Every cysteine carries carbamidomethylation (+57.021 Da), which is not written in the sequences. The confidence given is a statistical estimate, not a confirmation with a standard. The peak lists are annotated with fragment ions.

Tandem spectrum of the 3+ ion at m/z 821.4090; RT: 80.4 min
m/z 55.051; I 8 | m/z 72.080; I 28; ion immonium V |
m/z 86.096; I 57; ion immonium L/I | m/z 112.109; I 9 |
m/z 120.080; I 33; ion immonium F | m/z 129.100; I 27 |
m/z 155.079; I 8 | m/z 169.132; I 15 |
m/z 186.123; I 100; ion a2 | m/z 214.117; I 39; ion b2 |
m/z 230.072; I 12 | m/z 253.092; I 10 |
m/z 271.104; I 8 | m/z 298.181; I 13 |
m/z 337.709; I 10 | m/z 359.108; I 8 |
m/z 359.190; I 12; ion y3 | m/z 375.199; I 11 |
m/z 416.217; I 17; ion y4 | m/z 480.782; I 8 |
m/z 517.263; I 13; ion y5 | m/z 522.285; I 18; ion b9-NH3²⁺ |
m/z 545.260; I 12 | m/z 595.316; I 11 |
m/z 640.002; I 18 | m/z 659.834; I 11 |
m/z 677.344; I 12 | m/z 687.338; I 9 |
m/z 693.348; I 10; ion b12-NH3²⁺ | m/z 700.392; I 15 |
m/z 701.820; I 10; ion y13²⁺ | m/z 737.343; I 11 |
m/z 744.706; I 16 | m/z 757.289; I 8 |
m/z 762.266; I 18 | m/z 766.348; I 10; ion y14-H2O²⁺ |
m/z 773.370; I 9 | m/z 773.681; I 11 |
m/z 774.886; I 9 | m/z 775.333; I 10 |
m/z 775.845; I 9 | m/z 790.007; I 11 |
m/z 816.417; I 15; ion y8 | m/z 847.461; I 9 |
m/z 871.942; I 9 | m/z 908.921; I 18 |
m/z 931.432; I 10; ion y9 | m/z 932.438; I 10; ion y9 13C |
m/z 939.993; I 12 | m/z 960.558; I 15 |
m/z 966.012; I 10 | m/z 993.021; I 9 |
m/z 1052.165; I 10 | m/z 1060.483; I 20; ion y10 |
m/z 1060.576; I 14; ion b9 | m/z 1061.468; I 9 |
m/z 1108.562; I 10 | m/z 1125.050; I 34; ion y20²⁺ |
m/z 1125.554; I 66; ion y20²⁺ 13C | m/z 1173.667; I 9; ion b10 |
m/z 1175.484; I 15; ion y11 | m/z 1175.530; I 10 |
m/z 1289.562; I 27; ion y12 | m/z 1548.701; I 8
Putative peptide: NVPIKFDVFINDEDDALTGPDK, fairly confident, 90%
Monoisotopic mass: 2461.2013 Da
Error: +1.6 ppm
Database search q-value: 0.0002
Protein match: Polyphenol oxidase (L484_012131, W9RDC2)
Protein positions: 513-534

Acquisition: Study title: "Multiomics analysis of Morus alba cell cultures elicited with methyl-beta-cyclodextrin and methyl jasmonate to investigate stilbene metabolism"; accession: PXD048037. Material from Morus alba was analysed. Sample conditions: material: suspension culture cells; extract: total protein, phenol extraction, tryptic digest; time: 72 h. Digestion enzyme: trypsin. Setup: 6550 iFunnel Q-TOF LC/MS, CID.